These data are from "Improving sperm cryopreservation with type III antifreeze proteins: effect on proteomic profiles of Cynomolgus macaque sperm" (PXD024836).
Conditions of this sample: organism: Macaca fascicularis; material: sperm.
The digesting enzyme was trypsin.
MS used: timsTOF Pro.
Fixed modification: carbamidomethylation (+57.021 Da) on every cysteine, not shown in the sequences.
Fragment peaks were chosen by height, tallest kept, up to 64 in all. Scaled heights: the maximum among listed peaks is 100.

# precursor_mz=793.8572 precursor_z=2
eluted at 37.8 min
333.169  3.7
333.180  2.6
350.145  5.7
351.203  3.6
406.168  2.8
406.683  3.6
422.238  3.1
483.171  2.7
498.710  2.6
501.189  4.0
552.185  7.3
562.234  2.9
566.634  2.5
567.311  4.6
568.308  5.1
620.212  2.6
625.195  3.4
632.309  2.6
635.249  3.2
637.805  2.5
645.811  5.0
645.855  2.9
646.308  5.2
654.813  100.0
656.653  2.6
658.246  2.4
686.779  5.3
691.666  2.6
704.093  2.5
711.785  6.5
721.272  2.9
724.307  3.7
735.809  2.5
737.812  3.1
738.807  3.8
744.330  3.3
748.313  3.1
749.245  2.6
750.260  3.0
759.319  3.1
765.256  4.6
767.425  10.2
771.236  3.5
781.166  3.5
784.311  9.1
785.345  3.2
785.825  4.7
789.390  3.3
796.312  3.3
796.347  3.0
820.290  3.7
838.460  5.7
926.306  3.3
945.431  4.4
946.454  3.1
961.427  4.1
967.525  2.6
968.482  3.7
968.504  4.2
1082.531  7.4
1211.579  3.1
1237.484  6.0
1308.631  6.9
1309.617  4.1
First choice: YDPEDEASLSLYGK, 99%
Modifications: none
Chemical formula: C70H103N15O27
Precursor mass error: -9.4 ppm
Intensity explained: 47%
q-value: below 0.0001
Neutral mass: 1585.700 Da
Peak assignments:
- 654.813: y12++
- 767.425: y7+
- 1082.531: y10+
- 1308.631: y12+
- 838.460: y8+
- 646.308: y12-NH3++
- 645.811: y12-H2O++
- 567.311: y5+
- 820.290: b7+
- 785.345: p-NH3++
- 1211.579: y11+
- 749.245: b6+
- 620.212: b5+
- 967.525: y9+